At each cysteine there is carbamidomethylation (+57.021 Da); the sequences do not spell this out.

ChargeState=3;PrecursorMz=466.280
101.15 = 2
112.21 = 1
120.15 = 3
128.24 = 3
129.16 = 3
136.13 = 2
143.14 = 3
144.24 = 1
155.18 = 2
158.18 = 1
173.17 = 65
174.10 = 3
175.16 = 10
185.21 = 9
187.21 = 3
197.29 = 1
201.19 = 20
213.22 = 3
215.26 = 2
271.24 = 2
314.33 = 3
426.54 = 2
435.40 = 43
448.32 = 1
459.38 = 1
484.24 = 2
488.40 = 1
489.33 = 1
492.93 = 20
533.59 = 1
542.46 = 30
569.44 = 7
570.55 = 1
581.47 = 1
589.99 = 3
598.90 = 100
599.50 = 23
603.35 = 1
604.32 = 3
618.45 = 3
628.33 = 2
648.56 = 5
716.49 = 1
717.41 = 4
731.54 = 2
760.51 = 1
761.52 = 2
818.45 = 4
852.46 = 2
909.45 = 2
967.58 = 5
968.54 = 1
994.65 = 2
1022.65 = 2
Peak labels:
m/z 175.16: y1
m/z 569.44: y5
m/z 435.40: y8^2
m/z 492.93: y9^2
m/z 542.46: y10^2
m/z 598.90: y11^2
m/z 648.56: y12^2
m/z 201.19: b2
m/z 314.33: b3
m/z 967.58: y9-NH3
m/z 589.99: y11-H2O^2
m/z 173.17: a2
m/z 570.55: y5+i
m/z 968.54: y9-NH3+i
Match: TVLVDGSRPAILR
Confidence: 0.99
Molecular formula: C61H109N19O18
Monoisotopic mass: 1395.8198 Da
Cleavages seen: 7 of 12
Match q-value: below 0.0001
Organism: Salmonella phage
Measured neutral mass: 1395.818 Da

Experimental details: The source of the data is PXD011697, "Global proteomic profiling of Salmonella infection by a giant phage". Biological source: Salmonella phage SPN3US. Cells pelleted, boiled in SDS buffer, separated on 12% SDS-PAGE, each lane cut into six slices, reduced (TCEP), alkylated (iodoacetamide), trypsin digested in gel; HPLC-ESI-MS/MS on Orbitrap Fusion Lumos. Experimental condition: material: cells; medium: M9CA medium with glucose. Cleavage enzyme: trypsin. Mass spectrometer: Orbitrap Fusion Lumos. The fragment scans are low resolution (about ±0.5 m/z).